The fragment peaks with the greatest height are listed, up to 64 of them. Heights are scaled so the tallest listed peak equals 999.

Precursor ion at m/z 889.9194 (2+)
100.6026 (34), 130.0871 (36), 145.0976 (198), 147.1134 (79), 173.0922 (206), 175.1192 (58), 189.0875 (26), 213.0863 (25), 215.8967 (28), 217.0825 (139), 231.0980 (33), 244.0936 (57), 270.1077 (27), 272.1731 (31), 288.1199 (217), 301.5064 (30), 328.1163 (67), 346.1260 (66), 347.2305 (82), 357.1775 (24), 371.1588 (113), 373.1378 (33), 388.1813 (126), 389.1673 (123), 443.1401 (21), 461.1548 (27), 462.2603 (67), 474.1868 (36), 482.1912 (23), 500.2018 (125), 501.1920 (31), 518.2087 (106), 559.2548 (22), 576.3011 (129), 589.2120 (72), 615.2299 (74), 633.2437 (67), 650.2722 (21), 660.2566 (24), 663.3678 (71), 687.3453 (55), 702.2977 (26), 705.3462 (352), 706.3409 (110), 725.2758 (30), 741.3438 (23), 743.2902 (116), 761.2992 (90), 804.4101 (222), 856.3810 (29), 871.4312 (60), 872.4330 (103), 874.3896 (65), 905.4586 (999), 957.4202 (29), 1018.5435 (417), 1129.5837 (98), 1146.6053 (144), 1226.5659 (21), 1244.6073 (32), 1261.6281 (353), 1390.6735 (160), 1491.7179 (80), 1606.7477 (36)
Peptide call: TADTEDQITVENDSIK
How sure: 99%
Modifications: none | Elemental formula: C72H119N19O33 | Calculated mass: 1777.8218 Da | Bonds covered: 13 of 15 | Residues whose order the peaks leave open: T1-A2, S14-I15
Fragment matches:
147.11  y1
347.23  y3
462.26  y4
576.30  y5
705.35  y6
804.41  y7
905.46  y8
1018.54  y9
1146.61  y10
1261.63  y11
1390.67  y12
1491.72  y13
1606.75  y14
173.09  b2
288.12  b3
389.17  b4
518.21  b5
633.24  b6
761.30  b7
874.39  b8
130.09  y1-NH3
1129.58  y10-NH3
1244.61  y11-NH3
270.11  b3-H2O
371.16  b4-H2O
500.20  b5-H2O
615.23  b6-H2O
743.29  b7-H2O
856.38  b8-H2O
957.42  b9-H2O
145.10  a2
189.09  int. DT-CO
213.09  int. TE-H2O
217.08  int. DT
231.10  int. TE
244.09  int. DQ
328.12  int. DTE-H2O
346.13  int. DTE
357.18  int. DQI
373.14  int. EDQ
461.15  int. DTED
474.19  int. TEDQ

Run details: Experimental condition: organism: Gallus gallus; fraction: high-pH fraction 7. The digest was prepared with trypsin. The spectra come from Q Exactive, and fragmentation was by HCD.